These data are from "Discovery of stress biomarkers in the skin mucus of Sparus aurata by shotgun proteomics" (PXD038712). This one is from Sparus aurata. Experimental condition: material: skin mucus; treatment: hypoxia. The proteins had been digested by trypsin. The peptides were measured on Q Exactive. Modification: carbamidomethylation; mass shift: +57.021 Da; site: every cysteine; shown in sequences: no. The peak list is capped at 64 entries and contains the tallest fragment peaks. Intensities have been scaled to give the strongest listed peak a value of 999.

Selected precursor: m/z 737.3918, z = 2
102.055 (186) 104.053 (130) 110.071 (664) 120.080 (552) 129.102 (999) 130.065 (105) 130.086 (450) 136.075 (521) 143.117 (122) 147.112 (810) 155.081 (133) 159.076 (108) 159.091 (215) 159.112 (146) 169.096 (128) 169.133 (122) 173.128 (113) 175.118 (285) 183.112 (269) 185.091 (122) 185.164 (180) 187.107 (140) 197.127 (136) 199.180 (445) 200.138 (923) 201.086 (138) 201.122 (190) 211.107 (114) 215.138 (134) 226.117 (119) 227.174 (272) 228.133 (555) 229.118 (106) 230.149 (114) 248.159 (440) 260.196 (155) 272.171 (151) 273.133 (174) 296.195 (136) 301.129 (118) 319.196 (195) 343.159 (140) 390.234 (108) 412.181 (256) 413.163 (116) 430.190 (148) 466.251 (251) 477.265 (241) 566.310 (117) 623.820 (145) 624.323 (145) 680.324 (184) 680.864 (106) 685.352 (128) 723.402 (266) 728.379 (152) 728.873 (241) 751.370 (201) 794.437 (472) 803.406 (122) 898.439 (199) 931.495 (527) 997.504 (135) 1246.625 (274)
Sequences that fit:
  NLDSLHAFVSAATK - 0.99
Formula: C65H104N18O21 | Calculated monoisotopic mass: 1472.7623 Da | Precursor mass error: +4.5 ppm | Intensity explained: 71% | Protein match: Plectin b (LOC115567390, A0A671WSJ2) | Protein positions: 649-662 | Protein's organism: Sparus aurata | Precursor neutral mass: 1472.769 Da | Order taken from the database: N1-L2
Annotation: 110.071 [imm(H)], 120.080 [imm(F)], 129.102 [y1-H2O], 130.086 [y1-NH3], 147.112 [y1], 159.076 [SA internal], 159.112 [VS-CO internal], 169.096 [VS-H2O internal], 173.128 [SL-CO internal], 183.112 [SL-H2O internal], 187.107 [VS internal], 200.138 [a2], 201.122 [SL internal], 211.107 [b2-NH3], 228.133 [b2], 229.118 [LD internal], 230.149 [y2-H2O], 248.159 [y2], 319.196 [y3], 343.159 [b3], 390.234 [y4], 412.181 [b4-H2O], 413.163 [b4-NH3], 430.190 [b4], 466.251 [y9^2], 477.265 [y5], 566.310 [y11^2], 623.820 [y12^2], 624.323 [y12^2 iso1], 723.402 [y7], 728.379 [precursor-H2O^2], 728.873 [precursor-NH3^2], 751.370 [b7], 794.437 [y8], 898.439 [b8], 931.495 [y9], 997.504 [b9], 1246.625 [y12]